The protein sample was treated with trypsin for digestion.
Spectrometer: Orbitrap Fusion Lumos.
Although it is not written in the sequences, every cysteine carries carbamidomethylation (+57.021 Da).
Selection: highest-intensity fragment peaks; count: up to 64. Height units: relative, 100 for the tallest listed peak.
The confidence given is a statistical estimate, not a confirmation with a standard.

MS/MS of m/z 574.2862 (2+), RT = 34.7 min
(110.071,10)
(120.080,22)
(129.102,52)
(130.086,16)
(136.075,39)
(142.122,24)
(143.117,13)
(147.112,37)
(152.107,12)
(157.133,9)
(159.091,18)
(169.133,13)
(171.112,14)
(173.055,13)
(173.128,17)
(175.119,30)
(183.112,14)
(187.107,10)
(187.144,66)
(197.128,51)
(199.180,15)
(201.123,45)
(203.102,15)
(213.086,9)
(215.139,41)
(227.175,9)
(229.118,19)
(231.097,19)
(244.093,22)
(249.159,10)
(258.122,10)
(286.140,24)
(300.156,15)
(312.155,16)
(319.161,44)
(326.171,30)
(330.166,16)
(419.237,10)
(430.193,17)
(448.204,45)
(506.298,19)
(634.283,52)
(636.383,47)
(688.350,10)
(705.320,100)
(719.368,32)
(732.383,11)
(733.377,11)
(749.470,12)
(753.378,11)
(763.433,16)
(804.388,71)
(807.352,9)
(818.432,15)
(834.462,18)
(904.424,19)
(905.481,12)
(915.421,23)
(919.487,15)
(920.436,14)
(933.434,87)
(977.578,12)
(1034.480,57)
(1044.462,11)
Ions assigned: 129.102 -> y1-H2O, 130.086 -> y1-NH3, 143.117 -> int(VA-CO), 147.112 -> y1, 159.091 -> imm(W), 171.112 -> int(VA), 173.055 -> int(GD), 187.144 -> a2, 197.128 -> b2-H2O, 201.123 -> int(EV-CO), 203.102 -> int(TE-CO), 213.086 -> int(TE-H2O), 215.139 -> b2, 229.118 -> int(EV), 231.097 -> int(TE), 258.122 -> int(AW), 300.156 -> int(EVA), 312.155 -> int(TEV-H2O), 319.161 -> y3, 326.171 -> b3-H2O, 330.166 -> int(TEV), 430.193 -> y4-H2O, 448.204 -> y4, 634.283 -> y5, 705.320 -> y6, 804.388 -> y7, 915.421 -> y8-H2O, 933.434 -> y8, 1034.480 -> y9
Best candidate: LTEVAWEGDK
Confidence: 99%
Molecular formula: C51H78N12O18 | Calculated monoisotopic mass: 1146.5557 Da | Backbone bonds with an ion: 8 of 9 | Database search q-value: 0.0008 | Order taken from the database: G8-D9